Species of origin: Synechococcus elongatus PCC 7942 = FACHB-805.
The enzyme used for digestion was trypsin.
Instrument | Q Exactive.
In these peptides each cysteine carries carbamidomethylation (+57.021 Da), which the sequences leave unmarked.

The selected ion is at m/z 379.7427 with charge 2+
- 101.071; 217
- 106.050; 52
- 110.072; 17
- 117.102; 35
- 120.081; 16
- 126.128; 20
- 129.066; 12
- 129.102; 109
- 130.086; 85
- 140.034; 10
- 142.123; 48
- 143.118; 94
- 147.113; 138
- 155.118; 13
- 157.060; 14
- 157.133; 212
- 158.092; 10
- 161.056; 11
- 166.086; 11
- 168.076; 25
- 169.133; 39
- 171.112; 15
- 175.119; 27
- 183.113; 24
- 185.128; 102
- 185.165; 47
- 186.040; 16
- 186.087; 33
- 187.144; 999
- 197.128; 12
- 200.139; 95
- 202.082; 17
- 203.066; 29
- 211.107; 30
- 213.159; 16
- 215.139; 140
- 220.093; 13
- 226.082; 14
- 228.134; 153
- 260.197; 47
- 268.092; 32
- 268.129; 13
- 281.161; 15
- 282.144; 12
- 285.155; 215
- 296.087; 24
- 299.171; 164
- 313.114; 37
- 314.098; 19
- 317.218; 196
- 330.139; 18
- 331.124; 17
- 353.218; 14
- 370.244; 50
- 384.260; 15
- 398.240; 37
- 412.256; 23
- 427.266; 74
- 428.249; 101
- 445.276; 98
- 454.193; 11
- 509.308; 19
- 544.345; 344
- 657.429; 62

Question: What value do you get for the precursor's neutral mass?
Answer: 757.471 Da, where the mass equals 2 times (m/z − 1.00728).

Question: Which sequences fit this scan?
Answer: TLVQGLK
Est. probability: 99%

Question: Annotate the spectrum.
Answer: 101.071 = immonium Q, 129.102 = y1-H2O, 130.086 = y1-NH3, 143.118 = int GL-CO, 147.113 = y1, 158.092 = int QG-CO, 171.112 = int GL, 185.165 = int LV-CO, 186.087 = int QG, 187.144 = a2, 197.128 = b2-H2O, 200.139 = int VQ-CO, 213.159 = int LV, 215.139 = b2, 228.134 = int VQ, 260.197 = y2, 285.155 = int VQG, 299.171 = int QGL, 317.218 = y3, 398.240 = int LVQG, 427.266 = y4-H2O, 428.249 = y4-NH3, 445.276 = y4, 544.345 = y5, 657.429 = y6

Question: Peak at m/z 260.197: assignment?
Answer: The peak at m/z 260.197 is assigned to y2, which represents the last 2 residues (LK), charge 1+.

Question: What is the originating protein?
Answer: Cytochrome b6-f complex iron-sulfur subunit (petC, Q31NV7), residues 79 to 85.